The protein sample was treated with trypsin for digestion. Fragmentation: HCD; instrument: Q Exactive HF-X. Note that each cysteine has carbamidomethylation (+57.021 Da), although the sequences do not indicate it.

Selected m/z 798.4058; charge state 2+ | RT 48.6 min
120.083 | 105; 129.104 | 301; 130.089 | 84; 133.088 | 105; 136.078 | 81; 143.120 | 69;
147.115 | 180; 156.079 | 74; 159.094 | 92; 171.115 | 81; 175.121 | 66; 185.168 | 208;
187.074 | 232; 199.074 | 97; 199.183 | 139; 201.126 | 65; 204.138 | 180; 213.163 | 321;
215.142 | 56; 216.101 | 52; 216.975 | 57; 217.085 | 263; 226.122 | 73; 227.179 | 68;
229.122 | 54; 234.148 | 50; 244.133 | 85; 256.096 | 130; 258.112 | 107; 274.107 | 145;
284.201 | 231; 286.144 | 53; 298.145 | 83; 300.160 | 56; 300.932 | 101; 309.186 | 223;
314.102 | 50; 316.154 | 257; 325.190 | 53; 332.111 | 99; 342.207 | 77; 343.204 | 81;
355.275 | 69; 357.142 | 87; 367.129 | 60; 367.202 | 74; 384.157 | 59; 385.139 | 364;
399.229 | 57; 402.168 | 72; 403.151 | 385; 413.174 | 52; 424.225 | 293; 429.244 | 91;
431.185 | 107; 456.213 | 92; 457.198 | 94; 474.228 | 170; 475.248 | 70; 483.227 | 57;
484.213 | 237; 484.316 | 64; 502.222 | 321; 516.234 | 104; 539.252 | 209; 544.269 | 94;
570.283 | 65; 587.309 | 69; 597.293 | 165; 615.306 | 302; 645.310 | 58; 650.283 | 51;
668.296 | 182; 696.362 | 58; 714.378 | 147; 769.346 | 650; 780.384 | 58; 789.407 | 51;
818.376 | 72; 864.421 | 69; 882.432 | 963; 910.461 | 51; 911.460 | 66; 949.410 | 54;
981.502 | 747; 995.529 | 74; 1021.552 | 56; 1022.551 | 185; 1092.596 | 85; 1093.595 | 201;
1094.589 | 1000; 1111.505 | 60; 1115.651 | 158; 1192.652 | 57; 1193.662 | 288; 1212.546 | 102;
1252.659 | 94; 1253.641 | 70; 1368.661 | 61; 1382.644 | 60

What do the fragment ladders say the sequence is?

The neutral mass of the precursor (m/z 798.4058, 2+) is 1594.797 Da.

The y series is read from the C-terminus and starts from water plus a proton (19.018):
y1 147.115: +128.097 = K
y2 204.138: +57.023 = G
y3 367.202: +163.064 = Y
y4 424.225: +57.023 = G
y5 539.252: +115.027 = tentatively D
y6 668.296: +129.044 = E
y7 769.346: +101.050 = T
y8 882.432: +113.086 = L/I
y9 981.502: +99.070 = V
y10 1094.589: +113.087 = L/I
y11 1193.662: +99.073 = V
From the final y ion to the full peptide (MH+): 402.14 = residues left unassigned

Take a proton (1.007) as the start and read the b series from the N-terminus:
b? 187.074: +186.067 = a gap, perhaps W, or A + D, or E + G
b? 274.107: +87.033 = S
b? 403.151: +129.044 = E
b? 502.222: +99.071 = V
b? 615.306: +113.084 = L/I
b? 714.378: +99.072 = V

So far the sequence reads {186.067}SEVLVLTE{115.027}GYGK, with masses in place of the unread parts. Mass does not tell L from I, so L stands for either.

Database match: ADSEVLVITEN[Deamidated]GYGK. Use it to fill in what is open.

186.067 = AD (calculated 186.064)
115.027 = N[Deamidated] (calculated 115.027)
Its calculated mass is 1594.773 Da, and the precursor gives 1594.797.

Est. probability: 99%
Assigned peaks: y_10 = 1094.589; y_8 = 882.432; y_9 = 981.502; y_7 = 769.346; b_4 = 403.151; b_4-H2O = 385.139; b_5 = 502.222; int. VL = 213.163; b_6 = 615.306; y_1-H2O = 129.104; y_4 = 424.225; y_11 = 1193.662; int. SE = 217.085; int. SEV = 316.154; b_5-H2O = 484.213; b_2 = 187.074; y_5 = 539.252; int. VL-CO = 185.168; y_6 = 668.296; y_1 = 147.115; y_2 = 204.138; a_5 = 474.228; b_6-H2O = 597.293; b_7 = 714.378; b_3 = 274.107; b_3-H2O = 256.096; int. DSEV = 431.185; int. DSE = 332.111; int. SE-H2O = 199.074; int. SEVL = 429.244; y_1-NH3 = 130.089; int. SEV-H2O = 298.145; Y immonium = 136.078; int. EVL = 342.207; y_3 = 367.202; y_8-H2O = 864.421; a_6 = 587.309; int. EV-CO = 201.126; b_7-H2O = 696.362; int. IT = 215.142; int. EV = 229.122; precursor-H2O^2+ = 789.407; y_6-H2O = 650.283; int. DSE-H2O = 314.102